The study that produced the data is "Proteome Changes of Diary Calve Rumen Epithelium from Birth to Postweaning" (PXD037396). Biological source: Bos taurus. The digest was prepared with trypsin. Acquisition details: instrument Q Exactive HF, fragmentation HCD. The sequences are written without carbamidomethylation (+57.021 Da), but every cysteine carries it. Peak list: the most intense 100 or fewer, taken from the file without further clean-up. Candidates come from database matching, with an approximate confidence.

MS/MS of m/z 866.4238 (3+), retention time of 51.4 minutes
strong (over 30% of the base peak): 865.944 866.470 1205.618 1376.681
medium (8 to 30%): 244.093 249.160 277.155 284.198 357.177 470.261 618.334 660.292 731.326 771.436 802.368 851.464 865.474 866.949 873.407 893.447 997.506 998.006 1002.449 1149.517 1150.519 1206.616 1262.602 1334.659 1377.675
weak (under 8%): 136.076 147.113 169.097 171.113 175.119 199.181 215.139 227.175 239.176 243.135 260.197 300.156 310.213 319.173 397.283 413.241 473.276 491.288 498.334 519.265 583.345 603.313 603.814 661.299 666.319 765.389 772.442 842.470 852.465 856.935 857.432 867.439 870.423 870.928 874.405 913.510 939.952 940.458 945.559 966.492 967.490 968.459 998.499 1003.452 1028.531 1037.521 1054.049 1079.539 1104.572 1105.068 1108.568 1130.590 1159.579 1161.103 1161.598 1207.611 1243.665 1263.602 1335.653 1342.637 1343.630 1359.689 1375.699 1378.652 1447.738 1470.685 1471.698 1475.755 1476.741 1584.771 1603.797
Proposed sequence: EFSNQLAGQVNVEMDAAPAVDLTR with a sodium ion in place of a proton (+21.982 Da); the site is not settled
Estimated probability: 0.40
Competing matches: nothing close
Precursor neutral mass: 2596.250 Da
Matched peaks:
y1+: 175.119
y7+: 771.436
y8+: 842.470
y9+: 913.510
y10+: 1028.531
y11+: 1159.579
y18++: 939.952
y7+ isotope: 772.442
y18++ isotope: 940.458